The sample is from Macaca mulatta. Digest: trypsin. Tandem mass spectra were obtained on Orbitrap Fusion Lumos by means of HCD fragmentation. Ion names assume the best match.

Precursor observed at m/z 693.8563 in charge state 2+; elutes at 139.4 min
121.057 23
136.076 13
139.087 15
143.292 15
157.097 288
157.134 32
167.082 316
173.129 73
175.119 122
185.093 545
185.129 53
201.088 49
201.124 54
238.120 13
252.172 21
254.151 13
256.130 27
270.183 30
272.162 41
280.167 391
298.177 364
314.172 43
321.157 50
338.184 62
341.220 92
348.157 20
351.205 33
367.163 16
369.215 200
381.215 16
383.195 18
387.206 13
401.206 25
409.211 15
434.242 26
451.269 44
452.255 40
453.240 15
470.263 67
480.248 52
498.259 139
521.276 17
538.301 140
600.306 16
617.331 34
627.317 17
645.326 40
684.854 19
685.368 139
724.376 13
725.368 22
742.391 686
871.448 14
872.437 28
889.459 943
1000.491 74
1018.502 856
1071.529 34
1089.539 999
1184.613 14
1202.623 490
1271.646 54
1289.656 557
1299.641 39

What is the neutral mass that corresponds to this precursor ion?
1385.698 Da. Working: subtract the proton mass 1.00728 from the m/z, then multiply by 2.

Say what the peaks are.
1089.54 is y9; 889.46 is y7; 1018.50 is y8; 742.39 is y6; 1289.66 is y11; 185.09 is b2; 1202.62 is y10; 280.17 is b3-18; 298.18 is b3; 167.08 is b2-18; 157.10 is a2; 369.22 is b4; 538.30 is y4; 498.26 is b5; 685.37 is y5; 175.12 is y1; 341.22 is a4; 1000.49 is y8-18; 173.13 is internal SL-28; 470.26 is a5; 338.18 is y2; 1271.65 is y11-18; 201.12 is internal SL; 185.13 is internal LA; 480.25 is b5-18; 321.16 is y2-17; 201.09 is internal AE; 451.27 is y3; 314.17 is internal LAE; 272.16 is internal SLA; 645.33 is b6; 1071.53 is y9-18; 617.33 is a6; 351.21 is b4-18; 157.13 is internal LA-28; 270.18 is a3; 872.44 is y7-17; 434.24 is y3-17; 401.21 is internal SLAE; 725.37 is y6-17; 348.16 is internal AEF; 684.85 is prec-18^2; 627.32 is b6-18; 521.28 is y4-17; 871.45 is y7-18; 1184.61 is y10-18; 724.38 is y6-18; 136.08 is immonium Y; 254.15 is internal SLA-18

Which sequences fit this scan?
PSLAEFGFSLYR
ID confidence: very high, 99%

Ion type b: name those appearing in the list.
b2, b3, b4, b5 and b6.

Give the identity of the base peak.
mz=1089.539; ion=y9; description=the last 9 residues (AEFGFSLYR), charge 1+

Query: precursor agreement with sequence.
m/z (calc) = 693.8563; error = +0.1 ppm.

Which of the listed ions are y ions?
y1, y2, y3, y4, y5, y6, y7, y8, y9, y10 and y11.